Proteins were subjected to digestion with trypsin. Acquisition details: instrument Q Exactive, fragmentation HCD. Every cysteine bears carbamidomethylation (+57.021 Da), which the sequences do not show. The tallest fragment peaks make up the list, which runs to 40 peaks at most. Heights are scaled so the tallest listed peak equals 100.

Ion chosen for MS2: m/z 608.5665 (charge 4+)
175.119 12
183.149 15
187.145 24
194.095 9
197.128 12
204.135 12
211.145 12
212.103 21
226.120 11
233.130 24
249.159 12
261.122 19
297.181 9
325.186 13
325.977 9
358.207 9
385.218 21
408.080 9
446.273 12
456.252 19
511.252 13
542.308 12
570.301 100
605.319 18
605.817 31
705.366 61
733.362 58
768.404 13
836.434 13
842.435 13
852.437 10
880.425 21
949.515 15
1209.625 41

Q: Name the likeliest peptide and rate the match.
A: RLDANYFQTLPYLENFNKGK - very high

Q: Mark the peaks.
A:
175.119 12 unassigned
183.149 15 int. LP-CO
187.145 24 unassigned
194.095 9 unassigned
197.128 12 unassigned
204.135 12 y2
211.145 12 int. LP
212.103 21 unassigned
226.120 11 unassigned
233.130 24 int. PY-CO
249.159 12 unassigned
261.122 19 int. PY
297.181 9 unassigned
325.186 13 unassigned
325.977 9 unassigned
358.207 9 unassigned
385.218 21 b3
408.080 9 unassigned
446.273 12 y4
456.252 19 b4
511.252 13 unassigned
542.308 12 a5
570.301 100 b5
605.319 18 y10++
605.817 31 unassigned
705.366 61 a6
733.362 58 b6
768.404 13 unassigned
836.434 13 y7
842.435 13 unassigned
852.437 10 a7
880.425 21 b7
949.515 15 y8
1209.625 41 y10

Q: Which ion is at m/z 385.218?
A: It is b3 at m/z 385.218: the first 3 residues (RLD), charge 1+.

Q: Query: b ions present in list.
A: b3, b4, b5, b6 and b7.

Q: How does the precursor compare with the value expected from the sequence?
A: m/z (calc) = 608.5656; error = +1.5 ppm.

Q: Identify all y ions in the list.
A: y2, y4, y7, y8 and y10.